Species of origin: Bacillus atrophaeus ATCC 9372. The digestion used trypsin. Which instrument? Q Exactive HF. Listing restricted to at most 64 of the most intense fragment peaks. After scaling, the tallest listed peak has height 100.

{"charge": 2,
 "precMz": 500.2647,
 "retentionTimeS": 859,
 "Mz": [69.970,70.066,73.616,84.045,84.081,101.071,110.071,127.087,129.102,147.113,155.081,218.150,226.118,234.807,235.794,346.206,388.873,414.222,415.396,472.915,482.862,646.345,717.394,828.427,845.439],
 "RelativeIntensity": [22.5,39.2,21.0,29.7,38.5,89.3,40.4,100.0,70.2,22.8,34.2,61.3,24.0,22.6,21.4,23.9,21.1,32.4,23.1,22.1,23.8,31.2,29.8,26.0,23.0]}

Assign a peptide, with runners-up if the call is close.
GPQASNVQKA [0.99]

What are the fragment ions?
127.087 (a(2)), 101.071 (Q immonium), 218.150 (y(2)), 70.066 (P immonium), 84.081 (K-NH3 immonium), 155.081 (b(2)), 414.222 (y(8)-H2O^2), 646.345 (y(6)), 717.394 (y(7)), 84.045 (Q-NH3 immonium), 828.427 (y(8)-NH3), 226.118 (int PQ), 346.206 (y(3)), 845.439 (y(8))

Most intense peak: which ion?
The ion a(2) gives the peak at m/z 127.087; it corresponds to the first 2 residues (GP), charge 1+, minus CO.